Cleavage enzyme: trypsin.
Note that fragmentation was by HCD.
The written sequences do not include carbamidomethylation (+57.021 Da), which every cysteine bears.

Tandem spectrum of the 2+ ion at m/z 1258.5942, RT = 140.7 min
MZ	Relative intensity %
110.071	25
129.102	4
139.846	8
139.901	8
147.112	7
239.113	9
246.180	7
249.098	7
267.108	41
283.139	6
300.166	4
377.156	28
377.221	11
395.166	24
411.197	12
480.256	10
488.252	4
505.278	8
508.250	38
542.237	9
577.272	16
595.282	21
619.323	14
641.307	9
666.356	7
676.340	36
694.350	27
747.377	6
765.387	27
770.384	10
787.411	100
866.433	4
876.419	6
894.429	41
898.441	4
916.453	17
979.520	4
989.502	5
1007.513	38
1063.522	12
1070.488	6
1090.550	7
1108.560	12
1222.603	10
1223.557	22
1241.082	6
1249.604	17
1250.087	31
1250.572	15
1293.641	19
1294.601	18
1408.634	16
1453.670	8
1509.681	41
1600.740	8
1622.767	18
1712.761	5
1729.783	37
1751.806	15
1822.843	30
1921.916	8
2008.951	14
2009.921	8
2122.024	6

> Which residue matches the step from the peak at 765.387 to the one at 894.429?
Peak-to-peak difference 129.042; matches glutamate (E), residue mass 129.043.

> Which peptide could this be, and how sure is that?
HEQLSVAEITNACFEPANQMVK (secure)

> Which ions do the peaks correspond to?
110.071: Imm-H | 129.102: y1-H2O | 147.112: y1 | 239.113: a2 | 246.180: y2 | 249.098: b2-H2O | 267.108: b2 | 283.139: int(PAN) | 377.156: b3-H2O | 377.221: y3 | 395.166: b3 | 411.197: int(PANQ) | 480.256: a4 | 488.252: y4-NH3 | 505.278: y4 | 508.250: b4 | 542.237: int(PANQM) | 577.272: b5-H2O | 595.282: b5 | 619.323: y5 | 641.307: int(PANQMV) | 666.356: a6 | 676.340: b6-H2O | 694.350: b6 | 747.377: b7-H2O | 765.387: b7 | 770.384: y7-NH3 | 787.411: y7 | 866.433: a8 | 894.429: b8 | 898.441: y8-H2O | 916.453: y8 | 979.520: a9 | 989.502: b9-H2O | 1007.513: b9 | 1063.522: y9 | 1070.488: b19^2 | 1090.550: b10-H2O | 1108.560: b10 | 1222.603: b11 | 1223.557: y10 | 1250.087: p-NH3^2 | 1293.641: b12 | 1408.634: y12 | 1453.670: b13 | 1509.681: y13 | 1600.740: b14 | 1622.767: y14 | 1712.761: b15-NH3 | 1729.783: b15 | 1751.806: y15 | 1822.843: y16 | 1921.916: y17 | 2008.951: y18 | 2122.024: y19

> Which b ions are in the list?
b2, b3, b4, b5, b6, b7, b8, b9, b10, b11, b12, b13, b14, b15 and b19.

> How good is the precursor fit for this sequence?
That is an error of -3.9 ppm, since the calculated m/z is 1258.5990.

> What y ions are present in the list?
y1, y2, y3, y4, y5, y7, y8, y9, y10, y12, y13, y14, y15, y16, y17, y18 and y19.